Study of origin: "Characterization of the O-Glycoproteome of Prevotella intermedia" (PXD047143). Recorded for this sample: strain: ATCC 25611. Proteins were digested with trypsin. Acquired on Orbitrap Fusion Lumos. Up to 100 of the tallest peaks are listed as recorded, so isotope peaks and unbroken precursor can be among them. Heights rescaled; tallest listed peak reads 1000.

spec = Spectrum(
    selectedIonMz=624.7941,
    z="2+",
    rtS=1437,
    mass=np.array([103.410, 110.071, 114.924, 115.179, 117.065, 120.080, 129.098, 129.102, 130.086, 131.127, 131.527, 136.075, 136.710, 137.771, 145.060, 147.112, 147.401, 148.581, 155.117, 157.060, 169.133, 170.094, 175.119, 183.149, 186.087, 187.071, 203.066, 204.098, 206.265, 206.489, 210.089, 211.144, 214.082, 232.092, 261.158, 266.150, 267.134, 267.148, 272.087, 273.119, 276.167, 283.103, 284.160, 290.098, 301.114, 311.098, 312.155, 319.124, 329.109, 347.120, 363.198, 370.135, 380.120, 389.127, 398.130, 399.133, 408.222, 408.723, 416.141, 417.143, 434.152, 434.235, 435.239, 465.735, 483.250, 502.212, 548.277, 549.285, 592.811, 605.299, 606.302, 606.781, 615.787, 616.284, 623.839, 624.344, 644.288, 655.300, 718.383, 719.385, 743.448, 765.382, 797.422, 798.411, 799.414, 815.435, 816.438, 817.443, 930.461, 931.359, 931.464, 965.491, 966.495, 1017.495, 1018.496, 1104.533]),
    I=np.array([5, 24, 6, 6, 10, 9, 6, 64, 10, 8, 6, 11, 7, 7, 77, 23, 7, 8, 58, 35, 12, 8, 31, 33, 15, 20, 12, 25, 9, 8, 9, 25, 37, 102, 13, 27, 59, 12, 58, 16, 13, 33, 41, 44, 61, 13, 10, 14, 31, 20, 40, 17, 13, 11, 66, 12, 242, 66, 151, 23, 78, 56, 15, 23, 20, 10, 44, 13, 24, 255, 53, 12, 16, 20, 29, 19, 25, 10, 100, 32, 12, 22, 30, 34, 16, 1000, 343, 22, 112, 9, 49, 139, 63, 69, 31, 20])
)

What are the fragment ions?
y1 = 175.119, y2 = 276.167, y3 = 363.198, y4 = 434.235, y5 = 548.277, y6 = 605.299, y7 = 718.383, y8 = 815.435, y8²⁺ = 408.222, y9 = 930.461, y9²⁺ = 465.735, y10 = 1017.495, y11 = 1104.533, b2 = 145.060, b3 = 232.092, b4 = 319.124, b5 = 434.152, b7 = 644.288, y8-H2O = 797.422, y8-NH3 = 798.411, b3-H2O = 214.082, b4-H2O = 301.114, b5-H2O = 416.141, a2 = 117.065, a3 = 204.098, precursor-H2O²⁺ = 615.787, precursor-NH3²⁺ = 616.284, PL-CO internal = 183.149, NA internal = 186.087, SD internal = 203.066, PL internal = 211.144, SSD-H2O internal = 272.087, NAS internal = 273.119, SSD internal = 290.098, GSSD internal = 347.120, y8²⁺ 13C = 408.723, b5-H2O 13C = 417.143, y4 13C = 435.239, y5 13C = 549.285, y6 13C = 606.302, y7 13C = 719.385, y8-NH3 13C = 799.414, y8 13C = 816.438, y8 13C2 = 817.443, y9 13C = 931.464, y10 13C = 1018.496

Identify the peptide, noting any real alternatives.
SGSSDPLGNASTR
Reliability: 0.99

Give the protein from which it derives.
Outer membrane protein beta-barrel domain-containing protein (CTI16_00495, A0AAJ3RI53), residues 81 to 93; the same sequence is also encoded elsewhere (other genes: 1).